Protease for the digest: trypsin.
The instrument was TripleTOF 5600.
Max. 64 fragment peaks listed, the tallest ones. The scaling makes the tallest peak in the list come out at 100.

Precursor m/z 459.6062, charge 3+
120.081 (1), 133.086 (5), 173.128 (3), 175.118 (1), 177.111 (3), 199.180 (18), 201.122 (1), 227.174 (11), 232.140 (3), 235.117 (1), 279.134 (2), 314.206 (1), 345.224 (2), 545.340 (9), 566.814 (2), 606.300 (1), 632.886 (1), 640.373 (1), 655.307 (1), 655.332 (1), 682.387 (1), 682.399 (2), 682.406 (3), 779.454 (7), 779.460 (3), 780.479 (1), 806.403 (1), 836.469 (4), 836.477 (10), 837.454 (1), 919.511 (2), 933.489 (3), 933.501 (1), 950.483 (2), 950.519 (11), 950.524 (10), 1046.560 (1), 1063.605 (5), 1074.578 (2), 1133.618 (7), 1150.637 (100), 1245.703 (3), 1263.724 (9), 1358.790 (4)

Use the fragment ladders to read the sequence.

The precursor m/z of 459.6062 at charge 3+ translates to a neutral mass of 1375.797 Da.

y series read C-terminus first; origin at water plus a proton (19.018):
y1 175.118: +156.100 = R
y2 232.140: +57.022 = G
y3 345.224: +113.084 = L/I
y5 545.340: +200.116 = a gap, perhaps L/I + S, or T + V
y6 682.399: +137.059 = H
y7 779.454: +97.055 = P
y8 836.477: +57.023 = G
y9 950.519: +114.042 = N
y10 1063.605: +113.086 = L/I
y11 1150.637: +87.032 = S
y12 1263.724: +113.087 = L/I
Final y -> MH+: 113.08 = L/I

The b ions, taken from the N-terminus, build up from a proton (1.007):
b2 227.174: +226.167 = tentatively L/I + L/I
b3 314.206: +87.032 = S
b 919.511: +605.305 = a gap, not read here

Between the cleavages of b 919.511 and y 545.340, by the precursor mass: 87.04 = S
Between the cleavages of b 919.511 and y 345.224, by the precursor mass: 113.08 = L/I

The matched peptide is LISLNGPHSIIGR, calculated mass 1375.794 Da. Caveat: nothing in these steps tells L from I.

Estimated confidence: confident, 99%
Ions assigned: 173.13 -> internal IS-CO | 175.12 -> y1 | 199.18 -> a2 | 201.12 -> internal IS | 227.17 -> b2 | 232.14 -> y2 | 314.21 -> b3 | 345.22 -> y3 | 545.34 -> y5 | 566.81 -> y11-H2O^2 | 682.40 -> y6 | 779.45 -> y7 | 836.48 -> y8 | 919.51 -> b9 | 933.49 -> y9-NH3 | 950.52 -> y9 | 1046.56 -> y10-NH3 | 1063.61 -> y10 | 1133.62 -> y11-NH3 | 1150.64 -> y11 | 1245.70 -> y12-H2O | 1263.72 -> y12